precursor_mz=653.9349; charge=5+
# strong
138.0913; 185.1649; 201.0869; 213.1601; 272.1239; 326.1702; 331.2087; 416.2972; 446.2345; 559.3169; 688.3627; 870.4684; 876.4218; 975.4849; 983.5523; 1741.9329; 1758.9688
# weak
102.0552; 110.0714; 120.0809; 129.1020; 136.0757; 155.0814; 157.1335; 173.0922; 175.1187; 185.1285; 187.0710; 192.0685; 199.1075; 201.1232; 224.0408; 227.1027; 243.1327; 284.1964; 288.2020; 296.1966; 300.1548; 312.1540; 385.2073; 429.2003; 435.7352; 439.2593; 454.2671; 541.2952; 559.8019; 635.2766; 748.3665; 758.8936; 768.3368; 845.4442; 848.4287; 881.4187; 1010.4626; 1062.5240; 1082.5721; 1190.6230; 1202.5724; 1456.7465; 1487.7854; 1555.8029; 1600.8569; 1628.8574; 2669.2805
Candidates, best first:
- VLAEAIAEGARENDAAEVFIDHVDQADIRK (0.90)
Molecular formula: C140H225N41O49
Theoretical neutral mass: 3264.6375 Da
Precursor mass error: +0.2 ppm
Matched intensity: 20%
Bond coverage: 8 of 29
Protein: Uncharacterized protein YhcB (yhcB, P54586)
Residues: 16-45
Organism: Bacillus subtilis
Residues the ladder does not order: V1-L2, E4-I6, A7-R11, E12-E17, F19-V23, D24-D27, I28-K30
Assignments: 416.2972 (y3+), 845.4442 (y7+), 1456.7465 (y12+), 1555.8029 (y13+), 2669.2805 (y24+), 213.1601 (b2+), 284.1964 (b3+), 541.2952 (b11++), 129.1020 (y1-H2O+), 1202.5724 (b23-NH3++), 185.1649 (a2+), 102.0552 (E immonium), 110.0714 (H immonium), 120.0809 (F immonium)

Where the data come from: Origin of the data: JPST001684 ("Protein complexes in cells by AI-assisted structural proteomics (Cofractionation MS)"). Sample source (organism): Bacillus subtilis subsp. subtilis str. 168. Recorded for this sample: strain: 168. Proteins were cut into peptides with trypsin. The mass spectrometer was Q Exactive.